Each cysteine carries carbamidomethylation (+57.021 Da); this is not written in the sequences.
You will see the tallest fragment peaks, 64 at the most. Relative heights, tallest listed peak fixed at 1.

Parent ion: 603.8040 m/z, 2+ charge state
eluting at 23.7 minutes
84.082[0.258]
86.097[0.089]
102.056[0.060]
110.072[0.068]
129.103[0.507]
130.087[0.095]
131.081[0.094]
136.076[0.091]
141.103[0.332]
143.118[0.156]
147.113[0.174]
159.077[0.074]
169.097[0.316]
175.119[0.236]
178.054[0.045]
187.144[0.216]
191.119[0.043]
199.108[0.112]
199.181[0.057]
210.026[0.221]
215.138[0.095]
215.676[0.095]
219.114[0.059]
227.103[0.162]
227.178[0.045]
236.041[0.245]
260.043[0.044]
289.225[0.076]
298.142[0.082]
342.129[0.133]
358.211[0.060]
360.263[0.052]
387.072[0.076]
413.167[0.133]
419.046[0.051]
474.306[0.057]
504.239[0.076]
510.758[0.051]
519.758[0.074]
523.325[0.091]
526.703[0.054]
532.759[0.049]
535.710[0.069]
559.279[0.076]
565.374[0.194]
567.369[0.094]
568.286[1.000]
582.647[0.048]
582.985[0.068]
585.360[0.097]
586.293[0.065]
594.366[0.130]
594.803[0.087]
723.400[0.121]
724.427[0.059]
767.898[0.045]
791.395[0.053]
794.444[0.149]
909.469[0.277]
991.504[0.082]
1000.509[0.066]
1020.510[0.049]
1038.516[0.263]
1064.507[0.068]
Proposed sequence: APEDAEAYAK(+14.02)K
P(correct): 99%
Lower-ranked matches: nothing close
Elemental formula: C53H83N13O19; Calculated mass: 1205.5928 Da; Share of listed intensity explained: 60%; Backbone bonds with an ion: 10 of 10; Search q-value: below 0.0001; Protein: Metacapase (MCP, D7G0P1); Taxon: Ectocarpus siliculosus
Annotated peaks:
- imm(K-NH3), 84.082
- imm(E), 102.056
- y1-H2O, 129.103
- y1-NH3, 130.087
- imm(Y), 136.076
- a2, 141.103
- y1, 147.113
- b2, 169.097
- PE-CO internal, 199.108
- PE internal, 227.103
- y2, 289.225
- b3, 298.142
- PED internal, 342.129
- y3, 360.263
- b4, 413.167
- y9-H2O^2+, 510.758
- y9^2+, 519.758
- y4, 523.325
- y10-H2O^2+, 559.279
- y10^2+, 568.286
- y5, 594.366
- p-H2O^2+, 594.803
- y6, 723.400
- y7, 794.444
- y8, 909.469
- y9-H2O, 1020.510
- y9, 1038.516

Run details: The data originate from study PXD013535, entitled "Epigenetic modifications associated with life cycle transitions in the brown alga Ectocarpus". The sample was obtained from Ectocarpus siliculosus. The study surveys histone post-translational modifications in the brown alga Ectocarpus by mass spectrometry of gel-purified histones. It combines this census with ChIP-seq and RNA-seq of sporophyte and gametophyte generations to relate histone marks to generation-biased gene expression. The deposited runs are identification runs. Sample conditions: strain: Ec32; material: histones from isolated nuclei; extract: acid-extracted histones, SDS-PAGE gel band, protease digest. Proteins were digested with trypsin. Spectra from Q Exactive HF-X, fragmentation method HCD.